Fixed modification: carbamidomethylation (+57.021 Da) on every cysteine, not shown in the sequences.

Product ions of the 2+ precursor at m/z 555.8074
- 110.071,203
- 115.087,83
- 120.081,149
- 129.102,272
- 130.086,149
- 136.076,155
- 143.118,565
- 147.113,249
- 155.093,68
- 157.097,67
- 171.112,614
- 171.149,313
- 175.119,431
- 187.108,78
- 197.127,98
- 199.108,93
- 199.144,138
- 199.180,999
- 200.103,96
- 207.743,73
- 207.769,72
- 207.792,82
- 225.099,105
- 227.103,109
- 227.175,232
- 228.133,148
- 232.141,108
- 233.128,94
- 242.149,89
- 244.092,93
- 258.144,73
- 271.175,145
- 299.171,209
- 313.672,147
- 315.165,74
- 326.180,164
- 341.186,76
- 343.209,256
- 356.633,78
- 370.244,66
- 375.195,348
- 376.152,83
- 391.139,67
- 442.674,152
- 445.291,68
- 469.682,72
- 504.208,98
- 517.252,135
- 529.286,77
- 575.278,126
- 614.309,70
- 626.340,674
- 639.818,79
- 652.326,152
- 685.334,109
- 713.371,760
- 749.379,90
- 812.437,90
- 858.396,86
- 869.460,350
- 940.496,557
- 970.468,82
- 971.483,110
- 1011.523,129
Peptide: VAAGVSPWPAR
Certainty: confident
Modified residues: none | Calculated mass: 1109.5982 Da | Matched intensity: 50% | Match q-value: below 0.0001 | Stretches of unproven order: P9-A10
Assigned peaks:
- y1 +R, 175.12
- y3 +PA, 343.21
- y4 +W, 529.29
- y5 +P, 626.34
- y5++, 313.67
- y6 +S, 713.37
- y7 +V, 812.44
- y8 +G, 869.46
- y9 +A, 940.50
- y10 +A, 1011.52
- b2 +VA, 171.11
- b3 +A, 242.15
- b4 +G, 299.17
- y3-NH3, 326.18
- a2, 143.12
- a4, 271.18
- internal GV-CO, 129.10
- internal GV, 157.10
- internal VS, 187.11
- internal AAG, 200.10
- internal AGV, 228.13
- internal AGVS, 315.17

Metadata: The protease used was trypsin. Mass spectrometer: Q Exactive. Fragmentation method: HCD.